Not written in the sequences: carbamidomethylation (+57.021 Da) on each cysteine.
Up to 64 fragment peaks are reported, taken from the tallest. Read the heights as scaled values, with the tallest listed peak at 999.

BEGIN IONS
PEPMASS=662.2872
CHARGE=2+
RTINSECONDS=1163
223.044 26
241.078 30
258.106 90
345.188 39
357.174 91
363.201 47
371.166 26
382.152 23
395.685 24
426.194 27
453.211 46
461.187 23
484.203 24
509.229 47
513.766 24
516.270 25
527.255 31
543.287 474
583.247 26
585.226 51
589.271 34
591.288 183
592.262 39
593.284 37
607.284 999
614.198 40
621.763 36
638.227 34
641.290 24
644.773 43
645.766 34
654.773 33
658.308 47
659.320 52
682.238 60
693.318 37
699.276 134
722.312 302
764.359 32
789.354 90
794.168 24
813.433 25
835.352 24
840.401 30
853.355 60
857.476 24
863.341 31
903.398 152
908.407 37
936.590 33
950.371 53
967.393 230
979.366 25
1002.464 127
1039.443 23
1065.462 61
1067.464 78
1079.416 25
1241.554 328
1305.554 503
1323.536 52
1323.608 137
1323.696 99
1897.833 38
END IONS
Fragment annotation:
363.201 y3+ +STR
607.284 y5+ +PM[Oxidation]
722.312 y6+ +D
853.355 y7+ +M
967.393 y8+ +N
484.203 y8++
258.106 b2+ +QE
357.174 b3+ +V
345.188 y3-H2O+
543.287 y5-CH4SO+
589.271 y5-H2O+
789.354 y7-CH4SO+
835.352 y7-H2O+
903.398 y8-CH4SO+
950.371 y8-NH3+
1002.464 y9-CH4SO+
241.078 b2-NH3+
453.211 b4-H2O+
585.226 b5-NH3+
699.276 b6-H2O+
First choice: QEVNMDPM[Oxidation]STR
P(correct): 99%
Modifications: oxidation on M8
Formula: C51H86N16O21S2
Intensity explained: 54%
Stretches of unproven order: Q1-E2, P7-M8, S9-R11

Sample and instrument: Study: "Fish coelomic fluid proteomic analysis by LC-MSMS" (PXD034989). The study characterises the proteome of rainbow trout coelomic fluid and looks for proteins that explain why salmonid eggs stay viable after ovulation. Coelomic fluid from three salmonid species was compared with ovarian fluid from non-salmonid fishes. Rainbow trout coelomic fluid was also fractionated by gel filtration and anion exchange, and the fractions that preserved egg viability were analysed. Digestion protease: trypsin. Instrument used: timsTOF Pro.